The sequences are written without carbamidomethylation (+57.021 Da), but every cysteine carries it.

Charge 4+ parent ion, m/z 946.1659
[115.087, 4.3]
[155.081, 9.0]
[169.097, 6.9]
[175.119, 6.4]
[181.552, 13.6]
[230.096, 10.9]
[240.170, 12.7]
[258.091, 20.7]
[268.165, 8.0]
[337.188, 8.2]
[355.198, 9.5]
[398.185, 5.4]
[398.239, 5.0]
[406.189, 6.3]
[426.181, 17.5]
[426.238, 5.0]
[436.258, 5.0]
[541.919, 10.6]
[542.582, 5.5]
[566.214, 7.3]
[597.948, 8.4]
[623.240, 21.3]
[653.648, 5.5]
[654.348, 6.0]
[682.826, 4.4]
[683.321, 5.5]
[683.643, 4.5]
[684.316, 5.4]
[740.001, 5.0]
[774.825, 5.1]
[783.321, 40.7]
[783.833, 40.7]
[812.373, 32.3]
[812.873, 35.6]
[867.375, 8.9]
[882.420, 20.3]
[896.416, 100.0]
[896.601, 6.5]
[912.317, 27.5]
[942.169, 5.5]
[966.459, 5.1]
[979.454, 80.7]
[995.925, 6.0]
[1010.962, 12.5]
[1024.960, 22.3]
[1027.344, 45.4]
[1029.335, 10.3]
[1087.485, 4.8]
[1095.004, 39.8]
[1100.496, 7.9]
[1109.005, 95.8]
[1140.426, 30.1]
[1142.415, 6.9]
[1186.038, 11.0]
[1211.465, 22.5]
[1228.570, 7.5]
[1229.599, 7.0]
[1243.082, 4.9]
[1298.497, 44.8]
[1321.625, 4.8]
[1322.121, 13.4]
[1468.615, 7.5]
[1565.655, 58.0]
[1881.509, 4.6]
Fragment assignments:
* 155.08 = internal GP
* 169.10 = internal PA
* 175.12 = y1
* 230.10 = internal PC-CO
* 258.09 = internal PC
* 268.17 = internal PGI
* 337.19 = internal PAPA
* 355.20 = internal PGIS
* 406.19 = y3
* 426.18 = internal CPAP
* 426.24 = internal PGISA
* 436.26 = internal PAPGI
* 541.92 = b14^3+
* 566.21 = y4
* 597.95 = b16^3+
* 623.24 = y5
* 683.64 = b18^3+
* 774.83 = y14-NH3^2+
* 812.37 = b14^2+
* 812.87 = b14^2+ isotope
* 867.38 = y16^2+
* 896.42 = b16^2+
* 912.32 = y7
* 995.93 = y18^2+
* 1024.96 = b18^2+
* 1027.34 = y8
* 1100.50 = b20-NH3^2+
* 1109.01 = b20^2+
* 1140.43 = y9
* 1186.04 = b22^2+
* 1211.47 = y10
* 1298.50 = y11
* 1321.63 = b25^2+
* 1322.12 = b25^2+ isotope
* 1468.62 = y13
* 1565.66 = y14
Top hit: RPKCGPCRPEGCPAPAPCPAPGISALDECGCCAR, very likely, 90%
Modifications: only the fixed ones | Chemical formula: C151H245N51O49S7 | Bond coverage: 15 of 33 | Protein match: Insulin-like growth factor-binding protein-like 1 (IGFBPL1, Q8WX77) | Protein positions: 35-68 | Stretches of unproven order: R1-A14, P15-A16, P17-C18, P19-A20, E28-C29, C32-A33

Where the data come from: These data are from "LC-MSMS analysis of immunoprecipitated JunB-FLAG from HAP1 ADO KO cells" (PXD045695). Species sampled: Homo sapiens. Flag-Trap immunoprecipitation of JUNB-FLAG, on-bead reduction (DTT), alkylation (chloroacetamide), overnight Arg-C digestion, C18 desalting; nanoLC (Ultimate 3000, EASY-spray) coupled to Orbitrap Eclipse, label-free DDA. Experimental condition: strain: HAP1; material: cells; genotype: ADO knockout, transfected with JUNB-FLAG plasmid; health: chronic myelogenous leukemia derived cell line; treatment: non-targeting control siRNA; dose: 25 nM siRNA; medium: IMDM; extract: JUNB-FLAG immunoprecipitation (Flag-Trap), Arg-C digest. Run on Orbitrap Eclipse, fragmented with HCD.